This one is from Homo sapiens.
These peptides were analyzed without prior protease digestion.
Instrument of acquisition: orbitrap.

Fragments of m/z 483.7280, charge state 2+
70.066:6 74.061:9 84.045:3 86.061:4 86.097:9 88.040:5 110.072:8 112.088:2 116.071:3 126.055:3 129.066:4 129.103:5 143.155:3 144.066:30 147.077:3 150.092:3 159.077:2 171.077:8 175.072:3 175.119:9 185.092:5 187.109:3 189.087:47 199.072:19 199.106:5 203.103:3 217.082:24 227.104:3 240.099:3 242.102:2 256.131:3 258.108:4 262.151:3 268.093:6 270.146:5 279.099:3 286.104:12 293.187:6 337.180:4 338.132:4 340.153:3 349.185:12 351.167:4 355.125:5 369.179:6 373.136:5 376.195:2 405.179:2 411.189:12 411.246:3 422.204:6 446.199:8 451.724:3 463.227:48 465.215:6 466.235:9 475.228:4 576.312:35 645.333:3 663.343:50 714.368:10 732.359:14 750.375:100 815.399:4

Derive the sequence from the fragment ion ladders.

The neutral mass is 965.441 Da for the 2+ precursor at m/z 483.7280.

y ions, from the C-terminus, starting at water plus a proton (19.018):
y1 175.119: +156.101 = R
y2 262.151: +87.032 = S
y3 349.185: +87.034 = S
y4 463.227: +114.042 = N
y5 576.312: +113.085 = L/I
y6 663.343: +87.031 = S
y7 750.375: +87.032 = S
From: last y ion; to: whole peptide (MH+); difference: 216.07 = a gap that could be C + L/I, or D + T, or E + S

Reading, N- to C-terminus: (216.07 Da)SSLNSSR (unresolved stretches are given as masses). Any L could be I.

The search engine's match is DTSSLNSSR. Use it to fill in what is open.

Gap 216.07 -> DT (216.075)
The whole peptide comes to 965.441 Da, against 965.441 measured.

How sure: almost certain, 99%
Fragment annotation:
750.375,y7
663.343,y6
463.227,y4
189.087,a2
576.312,y5
217.082,b2
199.072,b2-H2O
732.359,y7-H2O
286.104,b3-H2O
349.185,y3
175.119,y1
86.097,L/I immonium
74.061,T immonium
446.199,y4-NH3
88.040,a1
373.136,b4-H2O
175.072,SS internal
262.151,y2
645.333,y6-H2O
147.077,SS-CO internal
112.088,R-NH3 immonium